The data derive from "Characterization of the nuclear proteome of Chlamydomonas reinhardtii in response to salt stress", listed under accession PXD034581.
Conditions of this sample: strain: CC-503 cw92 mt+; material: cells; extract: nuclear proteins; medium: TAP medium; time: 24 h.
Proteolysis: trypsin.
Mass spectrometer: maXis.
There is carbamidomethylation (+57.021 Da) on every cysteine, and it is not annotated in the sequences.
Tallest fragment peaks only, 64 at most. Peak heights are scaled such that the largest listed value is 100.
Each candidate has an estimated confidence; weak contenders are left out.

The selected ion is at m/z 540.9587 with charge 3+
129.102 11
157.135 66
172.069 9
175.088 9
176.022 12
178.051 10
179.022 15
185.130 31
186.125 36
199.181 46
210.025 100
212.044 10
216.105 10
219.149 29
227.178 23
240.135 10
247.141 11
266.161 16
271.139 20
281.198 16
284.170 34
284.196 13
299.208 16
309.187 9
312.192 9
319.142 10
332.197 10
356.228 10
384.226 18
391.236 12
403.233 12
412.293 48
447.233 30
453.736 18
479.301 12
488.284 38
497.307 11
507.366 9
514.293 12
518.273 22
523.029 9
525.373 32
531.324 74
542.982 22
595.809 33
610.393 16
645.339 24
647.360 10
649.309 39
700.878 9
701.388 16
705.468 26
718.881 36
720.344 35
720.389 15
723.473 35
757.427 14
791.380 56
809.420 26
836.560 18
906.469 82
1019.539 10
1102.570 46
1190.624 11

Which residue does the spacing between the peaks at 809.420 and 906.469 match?
A difference of 97.049 is observed; it matches proline (P), residue mass 97.053.

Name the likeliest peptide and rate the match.
AIFVGNLPYDVREK 99%

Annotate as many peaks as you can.
y1-H2O 129.102
a2 157.135
b2 185.130
y4^2 266.161
int VGN 271.139
b3 332.197
int VGNL 384.226
y7^2 453.736
b5 488.284
y4-NH3 514.293
y4 531.324
y10^2 595.809
y11^2 645.339
y12^2 718.881
y6 809.420
y7 906.469
y8 1019.539
y10 1190.624

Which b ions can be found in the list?
b2, b3 and b5.